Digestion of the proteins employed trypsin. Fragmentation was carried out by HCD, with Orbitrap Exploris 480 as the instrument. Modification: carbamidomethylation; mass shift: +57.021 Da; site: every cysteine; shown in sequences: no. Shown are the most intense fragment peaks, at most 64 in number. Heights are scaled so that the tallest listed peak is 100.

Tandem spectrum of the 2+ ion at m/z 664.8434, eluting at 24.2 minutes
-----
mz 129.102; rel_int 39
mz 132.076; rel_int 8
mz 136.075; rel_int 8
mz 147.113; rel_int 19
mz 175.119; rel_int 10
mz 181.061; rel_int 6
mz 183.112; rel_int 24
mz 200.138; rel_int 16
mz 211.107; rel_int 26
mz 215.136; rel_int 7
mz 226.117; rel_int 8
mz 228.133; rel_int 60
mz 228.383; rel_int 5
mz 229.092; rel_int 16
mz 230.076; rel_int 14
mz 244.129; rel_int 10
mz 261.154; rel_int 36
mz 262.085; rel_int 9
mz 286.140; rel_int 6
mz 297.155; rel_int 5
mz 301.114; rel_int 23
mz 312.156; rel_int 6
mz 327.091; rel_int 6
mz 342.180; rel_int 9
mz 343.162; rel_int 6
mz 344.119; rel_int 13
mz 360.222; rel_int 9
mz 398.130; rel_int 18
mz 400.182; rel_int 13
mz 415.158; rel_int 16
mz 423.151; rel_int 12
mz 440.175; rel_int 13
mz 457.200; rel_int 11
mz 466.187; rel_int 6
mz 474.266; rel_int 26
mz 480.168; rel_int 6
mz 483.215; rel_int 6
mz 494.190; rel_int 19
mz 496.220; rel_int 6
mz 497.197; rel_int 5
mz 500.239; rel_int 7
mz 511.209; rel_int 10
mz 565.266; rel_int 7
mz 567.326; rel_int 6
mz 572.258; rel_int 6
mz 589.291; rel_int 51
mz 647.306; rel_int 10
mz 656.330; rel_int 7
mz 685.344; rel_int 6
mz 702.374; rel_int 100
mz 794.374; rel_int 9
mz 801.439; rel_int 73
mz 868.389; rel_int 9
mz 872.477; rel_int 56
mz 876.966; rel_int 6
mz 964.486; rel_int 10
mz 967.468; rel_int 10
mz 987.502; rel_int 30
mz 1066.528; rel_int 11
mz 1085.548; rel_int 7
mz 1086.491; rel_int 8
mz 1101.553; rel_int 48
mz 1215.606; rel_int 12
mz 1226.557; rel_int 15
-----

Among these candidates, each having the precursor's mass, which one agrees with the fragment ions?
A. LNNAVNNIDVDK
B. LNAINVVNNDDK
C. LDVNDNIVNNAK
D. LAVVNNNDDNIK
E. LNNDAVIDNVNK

E, LNNDAVIDNVNK.

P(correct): 99%
Identified fragments:
147.113: y1
261.154: y2
360.222: y3
474.266: y4
589.291: y5
702.374: y6
801.439: y7
872.477: y8
987.502: y9
1101.553: y10
1215.606: y11
228.133: b2
342.180: b3
457.200: b4
129.102: y1-H2O
244.129: y2-NH3
572.258: y5-NH3
685.344: y6-NH3
211.107: b2-NH3
440.175: b4-NH3
511.209: b5-NH3
200.138: a2
656.330: precursor-NH3++
229.092: internal NN
230.076: internal ND
286.140: internal DAV
301.114: internal NDA
343.162: internal IDN
344.119: internal NND
400.182: internal NDAV
415.158: internal NNDA